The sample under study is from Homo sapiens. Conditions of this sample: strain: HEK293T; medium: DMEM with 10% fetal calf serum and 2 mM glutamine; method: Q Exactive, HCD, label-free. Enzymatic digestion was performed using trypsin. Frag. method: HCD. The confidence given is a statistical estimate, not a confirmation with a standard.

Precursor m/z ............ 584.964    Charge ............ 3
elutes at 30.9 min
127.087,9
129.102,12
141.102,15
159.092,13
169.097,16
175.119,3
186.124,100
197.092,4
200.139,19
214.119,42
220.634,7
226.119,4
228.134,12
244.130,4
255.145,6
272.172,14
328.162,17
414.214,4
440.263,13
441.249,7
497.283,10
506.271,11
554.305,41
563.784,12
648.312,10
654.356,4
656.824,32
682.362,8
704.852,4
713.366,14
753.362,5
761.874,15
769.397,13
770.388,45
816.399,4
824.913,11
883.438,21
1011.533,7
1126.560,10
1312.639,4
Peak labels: 175.119 -> y(1), 272.172 -> y(2), 440.263 -> y(4), 220.634 -> y(4)++, 497.283 -> y(5), 554.305 -> y(6), 682.362 -> y(7), 769.397 -> y(8), 883.438 -> y(9), 1011.533 -> y(10), 506.271 -> y(10)++, 1126.560 -> y(11), 563.784 -> y(11)++, 1312.639 -> y(12), 656.824 -> y(12)++, 713.366 -> y(13)++, 770.388 -> y(14)++, 214.119 -> b(2), 328.162 -> b(3), 441.249 -> b(4), 255.145 -> y(2)-NH3, 704.852 -> y(13)-NH3++, 761.874 -> y(14)-NH3++, 197.092 -> b(2)-NH3, 648.312 -> b(12)-H2O++, 186.124 -> a(2), 141.102 -> int PA-CO, 169.097 -> int PA, 200.139 -> int NL-CO, 226.119 -> int GPA, 228.134 -> int NL, 244.130 -> int DK, 414.214 -> int NLW, 159.092 -> imm(W)
Proposed peptide: NVNLWDKNSQGGPAPR
Probability: 99%
Other contenders: none
Mods: none
Theoretical neutral mass: 1751.8703 Da
Matched intensity: 93%
Backbone bonds with an ion: 13 of 15
Species: Homo sapiens
Order not fixed by the main ion series: N1-V2, P13-A14